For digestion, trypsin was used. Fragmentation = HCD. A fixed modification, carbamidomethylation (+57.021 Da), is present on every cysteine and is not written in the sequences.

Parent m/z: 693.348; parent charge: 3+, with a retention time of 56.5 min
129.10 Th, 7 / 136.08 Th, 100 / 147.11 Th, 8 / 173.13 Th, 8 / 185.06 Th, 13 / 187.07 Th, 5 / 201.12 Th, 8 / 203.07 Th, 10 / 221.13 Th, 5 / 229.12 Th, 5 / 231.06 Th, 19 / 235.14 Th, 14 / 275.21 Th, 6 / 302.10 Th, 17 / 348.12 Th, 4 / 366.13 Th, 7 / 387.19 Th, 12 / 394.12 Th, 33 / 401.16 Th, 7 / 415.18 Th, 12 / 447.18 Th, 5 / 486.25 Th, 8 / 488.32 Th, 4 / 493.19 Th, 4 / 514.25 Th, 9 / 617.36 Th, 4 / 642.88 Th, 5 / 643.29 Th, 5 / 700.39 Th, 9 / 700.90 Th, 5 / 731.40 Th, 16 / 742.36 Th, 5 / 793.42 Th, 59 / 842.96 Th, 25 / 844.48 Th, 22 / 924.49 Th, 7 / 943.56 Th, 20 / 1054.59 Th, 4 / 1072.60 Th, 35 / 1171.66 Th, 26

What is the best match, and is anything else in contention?
DDYVGEDIVEVINENVKK
Reliability: near certain

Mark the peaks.
129.10 is y1-H2O, 136.08 is immonium Y, 147.11 is y1, 187.07 is GE internal, 201.12 is DI-CO internal, 203.07 is a2, 229.12 is DI internal, 231.06 is b2, 275.21 is y2, 302.10 is GED internal, 366.13 is a3, 394.12 is b3, 401.16 is VGED internal, 415.18 is GEDI internal, 488.32 is y4, 493.19 is b4, 617.36 is y5, 642.88 is y11^2+, 700.39 is y12^2+, 731.40 is y6, 793.42 is y14^2+, 842.96 is y15^2+, 844.48 is y7, 924.49 is y16^2+, 943.56 is y8, 1054.59 is y9-H2O, 1072.60 is y9, 1171.66 is y10

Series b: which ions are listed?
b2, b3 and b4.

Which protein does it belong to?
Interleukin-1 receptor type 1 (IL1R1, P14778), residues 429 to 446.

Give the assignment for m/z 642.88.
mz=642.88; ion=y11^2+; description=the last 11 residues (IVEVINENVKK), charge 2+